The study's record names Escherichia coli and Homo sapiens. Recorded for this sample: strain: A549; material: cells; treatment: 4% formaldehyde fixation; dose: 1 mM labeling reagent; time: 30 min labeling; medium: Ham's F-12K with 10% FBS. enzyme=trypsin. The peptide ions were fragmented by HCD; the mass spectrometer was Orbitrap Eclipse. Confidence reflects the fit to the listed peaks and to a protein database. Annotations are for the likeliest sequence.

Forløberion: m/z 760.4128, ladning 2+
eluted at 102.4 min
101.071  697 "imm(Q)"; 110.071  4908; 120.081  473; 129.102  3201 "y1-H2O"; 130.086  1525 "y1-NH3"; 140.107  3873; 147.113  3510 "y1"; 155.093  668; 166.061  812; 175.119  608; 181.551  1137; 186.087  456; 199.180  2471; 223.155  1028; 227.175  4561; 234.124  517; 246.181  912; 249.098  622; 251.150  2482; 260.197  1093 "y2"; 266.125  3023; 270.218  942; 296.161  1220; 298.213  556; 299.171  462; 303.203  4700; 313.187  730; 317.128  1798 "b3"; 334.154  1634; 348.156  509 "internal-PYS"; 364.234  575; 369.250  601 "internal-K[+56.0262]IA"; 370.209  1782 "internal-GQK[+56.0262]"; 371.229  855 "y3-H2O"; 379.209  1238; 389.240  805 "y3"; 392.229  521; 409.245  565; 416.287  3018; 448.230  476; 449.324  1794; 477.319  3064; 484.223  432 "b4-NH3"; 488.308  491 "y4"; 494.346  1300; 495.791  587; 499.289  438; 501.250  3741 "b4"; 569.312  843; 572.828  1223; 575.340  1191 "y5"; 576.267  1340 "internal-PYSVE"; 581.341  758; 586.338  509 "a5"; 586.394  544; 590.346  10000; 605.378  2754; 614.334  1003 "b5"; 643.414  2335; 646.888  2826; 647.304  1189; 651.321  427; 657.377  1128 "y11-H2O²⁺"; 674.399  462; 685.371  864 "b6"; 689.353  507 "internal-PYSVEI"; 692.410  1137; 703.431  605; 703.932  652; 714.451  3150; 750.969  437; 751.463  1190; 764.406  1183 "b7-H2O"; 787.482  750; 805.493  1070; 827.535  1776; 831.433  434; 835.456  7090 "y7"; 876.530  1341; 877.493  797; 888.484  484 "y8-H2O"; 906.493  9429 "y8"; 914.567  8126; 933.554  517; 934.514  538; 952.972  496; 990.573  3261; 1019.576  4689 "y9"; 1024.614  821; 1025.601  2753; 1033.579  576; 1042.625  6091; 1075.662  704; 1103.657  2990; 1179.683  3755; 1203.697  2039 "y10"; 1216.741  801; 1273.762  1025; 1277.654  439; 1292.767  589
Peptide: MGQK[+56.0262]IAPYSVEIK
ID confidence: probable, 90%
Mods: propionylation on K4; Formula: C69H114N16O20S; Mass error: -0.4 ppm; Intensity explained: 30%; Cleavages seen: 9 of 12; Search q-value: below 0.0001; Taxon: Homo sapiens